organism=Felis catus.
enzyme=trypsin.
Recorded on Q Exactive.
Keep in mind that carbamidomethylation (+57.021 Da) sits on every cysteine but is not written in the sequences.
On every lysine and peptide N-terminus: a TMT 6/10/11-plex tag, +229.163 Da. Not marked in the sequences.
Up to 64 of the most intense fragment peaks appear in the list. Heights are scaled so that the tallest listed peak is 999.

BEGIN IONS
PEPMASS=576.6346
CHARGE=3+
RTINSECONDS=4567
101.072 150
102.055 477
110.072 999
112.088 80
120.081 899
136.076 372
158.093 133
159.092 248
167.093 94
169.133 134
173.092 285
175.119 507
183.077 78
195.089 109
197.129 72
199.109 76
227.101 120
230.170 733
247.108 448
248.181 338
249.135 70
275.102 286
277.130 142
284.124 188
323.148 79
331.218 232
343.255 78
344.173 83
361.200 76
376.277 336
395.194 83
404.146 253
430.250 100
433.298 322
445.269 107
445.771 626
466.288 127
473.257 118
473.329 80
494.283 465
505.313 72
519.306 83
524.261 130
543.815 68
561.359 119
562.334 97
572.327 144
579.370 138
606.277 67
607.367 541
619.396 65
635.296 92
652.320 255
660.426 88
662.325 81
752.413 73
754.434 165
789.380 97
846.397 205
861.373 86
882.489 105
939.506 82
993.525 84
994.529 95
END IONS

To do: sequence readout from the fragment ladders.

The precursor at m/z 576.6346, charge 3+, has a neutral mass of 1726.882 Da.

The y series goes from the C-terminus, and its starting value is water plus a proton (19.018):
y1 175.119: +156.101 = R
y2 361.200: +186.081 = W
y3 524.261: +163.061 = Y
y4 652.320: +128.059 = Q
y5 789.380: +137.060 = H
y6 846.397: +57.017 = G
MH+ - last y ion: 881.49 = residues not identified by this step

Take a proton (1.007) as the start and read the b series from the N-terminus:
b1 331.218: +330.211 = T with the terminal +229.16
b2 494.283: +163.065 = Y
b3 607.367: +113.084 = L/I
b4 754.434: +147.067 = F
b5 882.489: +128.055 = Q
b6 939.506: +57.017 = G

The matched peptide reads TYLFQGHQYWR and has a calculated mass of 1726.878 Da. The masses do not tell L from I, so that choice is not read from the ladders.

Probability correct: 0.99
Fragment ions: 101.072 (immonium Q); 110.072 (immonium H); 112.088 (immonium R-NH3); 120.081 (immonium F); 136.076 (immonium Y); 158.093 (y1-NH3); 159.092 (immonium W); 167.093 (int(GH-CO)); 175.119 (y1); 195.089 (int(GH)); 230.170 (tag ion); 323.148 (int(QGH)); 331.218 (b1); 344.173 (y2-NH3); 361.200 (y2); 395.194 (y5++); 466.288 (a2); 494.283 (b2); 524.261 (y3); 579.370 (a3); 607.367 (b3); 635.296 (y4-NH3); 652.320 (y4); 754.434 (b4); 789.380 (y5); 846.397 (y6); 882.489 (b5); 939.506 (b6)